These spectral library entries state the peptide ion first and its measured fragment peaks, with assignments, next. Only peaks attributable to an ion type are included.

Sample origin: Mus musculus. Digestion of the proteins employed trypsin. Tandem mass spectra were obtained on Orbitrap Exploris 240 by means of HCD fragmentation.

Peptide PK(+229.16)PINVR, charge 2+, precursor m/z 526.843
112.087 17 immonium R-NH3
157.108 6 y1-H2O+
158.092 14 y1-NH3+
175.119 100 y1+
230.170 62 whole tag
257.161 8 y2-NH3+
274.187 10 y2+
325.186 33 int. PIN
371.203 20 y3-NH3+
381.739 6 b5-NH3++
388.230 5 y3+
390.252 15 b5++
424.255 13 int. PINV
427.323 14 a2+
439.786 6 b6++
455.317 73 b2+
478.316 18 y6++
517.836 7 p-H2O++
518.329 18 p-NH3++
581.339 26 y5-NH3+
598.366 87 y5+
637.458 8 a4+
665.454 14 b4+
682.444 6 int. K(+229.16)PIN
779.497 29 b5+
955.624 5 y6+
Probability correct: 95%